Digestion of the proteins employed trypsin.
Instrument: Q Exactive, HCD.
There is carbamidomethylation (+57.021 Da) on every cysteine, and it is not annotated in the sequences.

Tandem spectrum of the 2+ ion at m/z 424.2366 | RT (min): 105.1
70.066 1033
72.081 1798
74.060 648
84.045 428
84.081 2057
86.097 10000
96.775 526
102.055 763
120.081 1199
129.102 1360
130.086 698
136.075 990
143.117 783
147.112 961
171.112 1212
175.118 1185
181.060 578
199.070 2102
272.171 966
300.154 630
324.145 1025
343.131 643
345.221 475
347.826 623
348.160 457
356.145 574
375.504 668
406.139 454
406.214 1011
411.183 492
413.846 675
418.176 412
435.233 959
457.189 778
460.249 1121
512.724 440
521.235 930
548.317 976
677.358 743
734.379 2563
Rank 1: IGELYPR
ID confidence: 99%
Modifications: none | Elemental formula: C39H62N10O11 | Precursor mass error: -1.5 ppm | Explained intensity: 51% | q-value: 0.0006 | Neutral mass: 846.459 Da | Residues the ladder does not order: none
Annotation: {"P immonium": 70.066, "E-H2O immonium": 84.045, "L/I immonium": 86.097, "E immonium": 102.055, "Y immonium": 136.075, "a2": 143.117, "b2": 171.112, "y1": 175.118, "y2": 272.171, "b3": 300.154, "y3": 435.233, "y4": 548.317, "y5": 677.358, "y6": 734.379}